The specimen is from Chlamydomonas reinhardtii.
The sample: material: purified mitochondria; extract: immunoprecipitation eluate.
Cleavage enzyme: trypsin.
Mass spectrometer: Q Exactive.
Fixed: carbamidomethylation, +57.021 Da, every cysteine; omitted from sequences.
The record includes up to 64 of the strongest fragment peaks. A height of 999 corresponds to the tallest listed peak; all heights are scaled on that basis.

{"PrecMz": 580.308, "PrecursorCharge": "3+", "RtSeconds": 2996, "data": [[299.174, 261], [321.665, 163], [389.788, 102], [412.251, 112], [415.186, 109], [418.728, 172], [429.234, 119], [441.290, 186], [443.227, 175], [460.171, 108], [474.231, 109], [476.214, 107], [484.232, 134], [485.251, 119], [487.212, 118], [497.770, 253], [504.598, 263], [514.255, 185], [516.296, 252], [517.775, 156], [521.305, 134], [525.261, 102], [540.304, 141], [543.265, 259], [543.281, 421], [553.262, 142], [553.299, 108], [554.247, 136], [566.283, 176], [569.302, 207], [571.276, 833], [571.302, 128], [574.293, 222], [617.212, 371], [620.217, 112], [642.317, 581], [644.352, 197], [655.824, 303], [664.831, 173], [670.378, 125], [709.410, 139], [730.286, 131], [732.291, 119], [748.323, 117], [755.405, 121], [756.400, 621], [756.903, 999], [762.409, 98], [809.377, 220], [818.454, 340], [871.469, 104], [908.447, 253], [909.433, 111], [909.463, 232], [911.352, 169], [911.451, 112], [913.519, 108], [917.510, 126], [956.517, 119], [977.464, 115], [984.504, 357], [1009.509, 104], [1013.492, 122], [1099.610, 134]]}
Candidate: LNALWKEELAGMAHR, probability 99%
Modifications: none | Explained intensity: 42% | Precursor neutral mass: 1737.902 Da | Stretches of unproven order: L1-N2, M12-R15
Fragment annotation: 514.26 is y4, 571.28 is y5, 642.32 is y6, 321.67 is y6^2, 755.41 is y7, 1013.49 is y9, 571.30 is y10^2, 756.40 is y13^2, 299.17 is b3, 412.25 is b4, 984.50 is b8, 554.25 is y5-17, 655.82 is y11-17^2, 709.41 is b6-17, 540.30 is b9-18^2, 574.29 is p-18^3, 485.25 is int. NALW, 756.90 is y13^2 iso1